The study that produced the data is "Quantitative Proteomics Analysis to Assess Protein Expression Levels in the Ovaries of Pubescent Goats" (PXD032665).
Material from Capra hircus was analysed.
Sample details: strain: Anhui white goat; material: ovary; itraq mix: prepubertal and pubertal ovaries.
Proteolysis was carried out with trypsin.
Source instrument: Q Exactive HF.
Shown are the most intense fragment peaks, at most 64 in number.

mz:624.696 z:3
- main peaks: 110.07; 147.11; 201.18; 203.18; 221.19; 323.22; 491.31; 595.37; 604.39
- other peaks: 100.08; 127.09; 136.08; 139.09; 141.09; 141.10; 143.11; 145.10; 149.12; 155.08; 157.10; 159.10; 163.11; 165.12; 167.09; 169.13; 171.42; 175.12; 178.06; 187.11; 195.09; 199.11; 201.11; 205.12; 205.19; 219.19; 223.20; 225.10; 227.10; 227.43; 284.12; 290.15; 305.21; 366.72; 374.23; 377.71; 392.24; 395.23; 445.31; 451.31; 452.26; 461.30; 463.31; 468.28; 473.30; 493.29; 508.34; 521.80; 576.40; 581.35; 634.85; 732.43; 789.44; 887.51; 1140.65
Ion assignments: Imm-H (110.07), b3 (604.39), b2 (491.31), y3 (595.37), b1 (392.24), cleaved tag (305.21), y1 (451.31), int(PEG) (284.12), y2 (508.34), b6 (887.51), y5 (789.44), int(GH) (195.09), b2-H2O (473.30), int(GH-CO) (167.09), y10(2+) (634.85), a2 (463.31), y4 (732.43), a3 (576.40), y4(2+) (366.72), y8(2+) (521.80), int(VG) (157.10), int(PE) (227.10), int(HS) (225.10), y5(2+) (395.23), int(GP) (155.08), y7(2+) (493.29), b9 (1140.65), int(PE-CO) (199.11), int(GP-CO) (127.09)
Peptide: (+304.21)-SVLPEGPVGHSGK(+304.21)
Confidence: 99%
Mods: an iTRAQ 8-plex tag on the N-terminus and an iTRAQ 8-plex tag on K13 | Monoisotopic mass: 1871.0726 Da | Protein match: Multiple PDZ domain protein (MPDZ, A0A452FNV2) | Precursor neutral mass: 1871.066 Da | Stretches of unproven order: P4-E5, P7-V8